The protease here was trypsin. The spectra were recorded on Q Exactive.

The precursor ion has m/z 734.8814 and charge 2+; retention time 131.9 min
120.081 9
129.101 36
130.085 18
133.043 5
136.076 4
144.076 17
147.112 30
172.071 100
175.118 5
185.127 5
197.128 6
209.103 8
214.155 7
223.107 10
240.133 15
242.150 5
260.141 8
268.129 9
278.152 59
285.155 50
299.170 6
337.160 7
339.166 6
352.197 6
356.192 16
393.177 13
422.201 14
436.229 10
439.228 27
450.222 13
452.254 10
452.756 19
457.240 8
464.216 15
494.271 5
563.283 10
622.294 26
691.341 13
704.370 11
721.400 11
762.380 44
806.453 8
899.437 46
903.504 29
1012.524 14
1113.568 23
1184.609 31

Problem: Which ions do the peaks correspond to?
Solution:
mz,ion
147.112,y(1) +K
278.152,y(2) +M
393.177,y(3) +D
464.216,y(4) +A
563.283,y(5) +V
691.341,y(6) +Q
762.380,y(7) +A
899.437,y(8) +H
450.222,y(8)²⁺
1012.524,y(9) +L
1113.568,y(10) +T
1184.609,y(11) +A
172.071,b(1) +[Carbamyl]-Q
285.155,b(2) +I
356.192,b(3) +A
457.240,b(4) +T
129.101,y(1)-H2O
130.085,y(1)-NH3
260.141,y(2)-H2O
268.129,b(2)-NH3
339.166,b(3)-NH3
439.228,b(4)-H2O
494.271,b(9)-H2O²⁺
144.076,a(1)
185.127,int(IA)
209.103,int(HA)
299.170,int(AQV)
337.160,int(HAQ)
352.197,int(TLH)
436.229,int(HAQV)

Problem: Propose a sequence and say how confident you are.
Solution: [Carbamyl]-QIATLHAQVADMK
How sure: 90%